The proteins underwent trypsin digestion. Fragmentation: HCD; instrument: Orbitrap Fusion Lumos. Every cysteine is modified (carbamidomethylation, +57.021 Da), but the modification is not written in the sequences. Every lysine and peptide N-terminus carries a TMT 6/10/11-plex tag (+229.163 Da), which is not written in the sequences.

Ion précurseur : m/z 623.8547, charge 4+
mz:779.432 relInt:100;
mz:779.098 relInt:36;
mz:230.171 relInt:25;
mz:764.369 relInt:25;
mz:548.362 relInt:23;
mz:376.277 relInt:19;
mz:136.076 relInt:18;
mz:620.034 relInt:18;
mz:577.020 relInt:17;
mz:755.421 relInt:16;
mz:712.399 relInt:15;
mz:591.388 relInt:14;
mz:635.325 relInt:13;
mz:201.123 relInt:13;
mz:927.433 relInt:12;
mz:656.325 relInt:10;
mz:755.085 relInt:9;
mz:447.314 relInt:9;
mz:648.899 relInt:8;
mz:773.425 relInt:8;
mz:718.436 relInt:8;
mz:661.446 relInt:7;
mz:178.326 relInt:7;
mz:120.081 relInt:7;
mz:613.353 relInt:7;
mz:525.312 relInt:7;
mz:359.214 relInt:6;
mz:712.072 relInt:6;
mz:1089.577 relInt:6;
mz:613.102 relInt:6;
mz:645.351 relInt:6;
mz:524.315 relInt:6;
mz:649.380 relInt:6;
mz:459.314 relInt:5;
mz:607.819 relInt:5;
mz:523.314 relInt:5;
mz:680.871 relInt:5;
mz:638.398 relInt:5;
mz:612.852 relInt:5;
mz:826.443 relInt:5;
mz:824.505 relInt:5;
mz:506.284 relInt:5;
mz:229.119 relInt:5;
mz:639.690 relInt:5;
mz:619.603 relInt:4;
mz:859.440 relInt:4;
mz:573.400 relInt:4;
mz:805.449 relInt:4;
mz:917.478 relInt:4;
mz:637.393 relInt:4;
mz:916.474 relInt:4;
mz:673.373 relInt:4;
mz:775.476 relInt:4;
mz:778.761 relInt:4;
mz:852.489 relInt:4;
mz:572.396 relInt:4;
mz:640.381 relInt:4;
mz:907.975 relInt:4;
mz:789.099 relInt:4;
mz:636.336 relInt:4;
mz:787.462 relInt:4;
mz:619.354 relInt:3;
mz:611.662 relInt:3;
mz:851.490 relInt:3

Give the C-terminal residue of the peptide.
K = lysine.

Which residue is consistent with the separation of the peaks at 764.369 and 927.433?
The spacing of 163.064 matches tyrosine (Y), whose residue mass is 163.063.

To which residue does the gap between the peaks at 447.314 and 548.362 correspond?
Observed 101.048, residue mass 101.048, matched to threonine (T).

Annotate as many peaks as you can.
| m/z | ion |
|---|---|
| 120.081 | immonium F |
| 136.076 | immonium Y |
| 230.171 | intact tag |
| 359.214 | b1 |
| 376.277 | y1 |
| 447.314 | y2 |
| 506.284 | b2 |
| 548.362 | y3 |
| 577.020 | y10 3+ |
| 591.388 | y6 2+ |
| 619.354 | precursor-H2O 4+ |
| 619.603 | precursor-NH3 4+ |
| 620.034 | y11 3+ |
| 635.325 | b3 |
| 648.899 | y7 2+ |
| 656.325 | b8 2+ |
| 661.446 | y4 |
| 712.072 | y13 3+ |
| 718.436 | y8-NH3 2+ |
| 764.369 | b4 |
| 824.505 | y5 |
| 826.443 | b9-NH3 2+ |
| 907.975 | b10-NH3 2+ |
| 927.433 | b5 |

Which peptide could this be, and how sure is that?
EFEEYIRDKYITAK (prob. 99%)